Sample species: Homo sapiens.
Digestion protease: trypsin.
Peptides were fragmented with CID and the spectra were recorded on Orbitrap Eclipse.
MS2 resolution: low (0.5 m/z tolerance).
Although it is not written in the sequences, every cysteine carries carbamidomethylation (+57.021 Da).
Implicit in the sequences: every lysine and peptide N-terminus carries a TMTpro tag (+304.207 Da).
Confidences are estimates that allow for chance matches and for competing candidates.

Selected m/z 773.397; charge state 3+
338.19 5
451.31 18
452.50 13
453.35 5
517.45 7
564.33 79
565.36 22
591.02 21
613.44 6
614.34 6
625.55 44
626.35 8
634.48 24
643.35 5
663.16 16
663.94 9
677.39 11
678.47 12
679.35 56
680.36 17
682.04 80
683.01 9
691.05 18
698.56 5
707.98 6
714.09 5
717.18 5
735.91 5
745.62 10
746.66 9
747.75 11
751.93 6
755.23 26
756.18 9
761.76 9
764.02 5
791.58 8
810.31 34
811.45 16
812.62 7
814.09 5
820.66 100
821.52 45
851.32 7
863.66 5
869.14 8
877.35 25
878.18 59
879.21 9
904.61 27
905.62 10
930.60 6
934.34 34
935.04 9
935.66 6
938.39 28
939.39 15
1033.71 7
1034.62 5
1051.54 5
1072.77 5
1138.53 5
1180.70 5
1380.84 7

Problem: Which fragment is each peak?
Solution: 338.19: y2 +YR; 564.33: y4 +PE; 679.35: y5 +D; 810.31: y6 +M; 938.39: y7 +Q; 1051.54: y8 +L; 1138.53: y9 +S; 643.35: y10^2 +M[Oxidation]; 707.98: y11^2 +E; 678.47: b3 +LLM[Oxidation]; 791.58: b4 +L; 904.61: b5 +I; 1033.71: b6 +E; 1180.70: b7 +M[Oxidation]; 591.02: b7^2; 1380.84: b9 +SL; 691.05: b9^2; 755.23: b10^2 +Q; 820.66: b11^2 +M; 878.18: b12^2 +D; 1072.77: b15^2 +PEY; 625.55: b8-H2O^2; 682.04: b9-H2O^2; 869.14: b12-H2O^2; 634.48: b8^2 or y10-H2O^2; 565.36: y4+i; 680.36: y5+i; 811.45: y6+i; 905.62: b5+i; 939.39: y7+i; 1034.62: b6+i

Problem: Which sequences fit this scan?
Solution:
1) LLM[Oxidation]LIEM[Oxidation]SLQMDPEYR (99%)